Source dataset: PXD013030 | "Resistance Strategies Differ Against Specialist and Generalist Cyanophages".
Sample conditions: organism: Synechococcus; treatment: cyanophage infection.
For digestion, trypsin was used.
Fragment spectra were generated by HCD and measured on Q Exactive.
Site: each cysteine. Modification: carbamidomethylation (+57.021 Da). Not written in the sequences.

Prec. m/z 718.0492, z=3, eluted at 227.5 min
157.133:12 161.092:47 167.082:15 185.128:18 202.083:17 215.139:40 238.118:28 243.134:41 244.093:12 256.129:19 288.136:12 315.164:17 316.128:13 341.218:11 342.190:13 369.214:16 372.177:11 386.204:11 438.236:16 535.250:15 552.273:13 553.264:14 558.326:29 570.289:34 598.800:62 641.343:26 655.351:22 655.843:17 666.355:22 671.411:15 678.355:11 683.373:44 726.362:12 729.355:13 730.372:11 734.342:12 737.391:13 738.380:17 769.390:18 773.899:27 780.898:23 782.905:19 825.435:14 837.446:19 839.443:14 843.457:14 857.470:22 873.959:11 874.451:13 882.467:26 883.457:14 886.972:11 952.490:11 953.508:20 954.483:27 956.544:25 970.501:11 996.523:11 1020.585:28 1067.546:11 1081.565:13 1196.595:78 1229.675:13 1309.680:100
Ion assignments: internal LA-CO = 157.133, y2 = 161.092, internal LA = 185.128, internal SN = 202.083, a2 = 215.139, internal PSA-H2O = 238.118, b2 = 243.134, internal QD = 244.093, internal PSA = 256.129, internal LSN = 315.164, internal LPSA = 369.214, b3 = 372.177, internal ALSN = 386.204, internal PSALSN = 570.289, b10++ = 598.800, b13-H2O++ = 738.380, b6 = 769.390, b14-H2O++ = 773.899, b14++ = 782.905, b15++ = 839.443, y9 = 843.457, b16-H2O++ = 873.959, b16-NH3++ = 874.451, b7 = 882.467, b8 = 953.508, y10 = 956.544, b18++ = 996.523, b9 = 1081.565, b10 = 1196.595, b11 = 1309.680
Best candidate: LEEFLHLAQDLPSALSNLAA (prob. 99%)
Mods: none; Molecular formula: C97H154N24O31; Mass error: +2.1 ppm; Matched intensity: 58%; Backbone bonds with an ion: 11 of 19; Precursor neutral mass: 2151.126 Da; Stretches of unproven order: L1-E2, F4-H6, P12-A14, S16-L18